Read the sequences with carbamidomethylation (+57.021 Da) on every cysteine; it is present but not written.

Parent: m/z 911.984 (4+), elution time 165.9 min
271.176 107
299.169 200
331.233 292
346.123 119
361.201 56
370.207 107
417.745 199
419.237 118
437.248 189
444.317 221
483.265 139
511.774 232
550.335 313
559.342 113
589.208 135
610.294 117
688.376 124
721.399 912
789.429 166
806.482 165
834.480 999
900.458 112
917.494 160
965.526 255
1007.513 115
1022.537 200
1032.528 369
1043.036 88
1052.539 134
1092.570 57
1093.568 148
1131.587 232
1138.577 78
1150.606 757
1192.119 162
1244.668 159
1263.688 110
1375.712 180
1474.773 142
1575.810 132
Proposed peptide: HVTVIGGGLMGAGIAQVAAATGHTVMLVDQTEDILAK - very high, 99%
Calculated mass: 3643.9066 Da
Source protein: 3-hydroxyacyl-CoA dehydrogenase (HADH, A0ABI7YC58)
Protein positions: 29-65
Observed mass: 3643.907 Da
Peak labels:
ion	m/z
y5-H2O^2	271.18
internal AQV	299.17
y3	331.23
internal TED	346.12
b8^2	361.20
internal GIAQ	370.21
b9^2	417.75
b4-H2O	419.24
b4	437.25
y4	444.32
b10^2	483.27
b11^2	511.77
b5	550.34
y5	559.34
y6	688.38
b8	721.40
y7	789.43
a9	806.48
b9	834.48
y8-NH3	900.46
y8	917.49
b10	965.53
b11	1022.54
y9	1032.53
b12	1093.57
y10	1131.59
b13	1150.61
b26-H2O^2	1192.12
y11	1244.67
b14	1263.69
y12	1375.71
y13	1474.77
y14	1575.81

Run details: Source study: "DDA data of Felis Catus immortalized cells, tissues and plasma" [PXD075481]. The biological material was derived from Felis catus. Tissue homogenized in 8 M urea, reduced (TCEP), alkylated (iodoacetamide), trypsin digested, C18 cleaned; nanoLC DDA on Q Exactive HF, mostly 4 h gradients, three replicate runs per tissue. The sample: material: brain tissue; health: healthy. Protease: trypsin. For these measurements the instrument was Q Exactive HF and fragmentation was done by HCD.